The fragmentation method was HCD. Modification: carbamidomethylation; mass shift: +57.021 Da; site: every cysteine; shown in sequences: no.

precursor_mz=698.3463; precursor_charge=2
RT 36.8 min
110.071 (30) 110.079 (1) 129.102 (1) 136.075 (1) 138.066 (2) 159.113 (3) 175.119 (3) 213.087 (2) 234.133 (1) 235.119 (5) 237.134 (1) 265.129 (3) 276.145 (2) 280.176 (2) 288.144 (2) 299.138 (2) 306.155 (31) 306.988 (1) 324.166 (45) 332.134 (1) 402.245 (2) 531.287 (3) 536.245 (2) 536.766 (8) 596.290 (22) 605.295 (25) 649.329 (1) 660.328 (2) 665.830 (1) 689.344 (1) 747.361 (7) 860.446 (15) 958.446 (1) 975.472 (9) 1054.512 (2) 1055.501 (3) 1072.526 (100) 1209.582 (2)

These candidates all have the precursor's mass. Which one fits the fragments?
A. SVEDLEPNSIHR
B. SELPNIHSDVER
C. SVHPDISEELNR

Choice C, SVHPDISEELNR. Matched ions (b and y): 3 for A, 2 for B and 14 for C.

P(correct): 0.99
Fragment annotation:
1072.526,y9+
324.166,b3+
306.155,b3-H2O+
110.071,Imm-H
605.295,y10++
596.290,y10-H2O++
860.446,y7+
975.472,y8+
536.766,y9++
747.361,y6+
235.119,internal-HP
531.287,y4+
1055.501,y9-NH3+
175.119,y1+
159.113,a2+
402.245,y3+
213.087,internal-PD
660.328,y5+
1209.582,y10+
536.245,b5+
1054.512,y9-H2O+
689.344,precursor-H2O++
649.329,b6+
237.134,internal-VH
958.446,y8-NH3+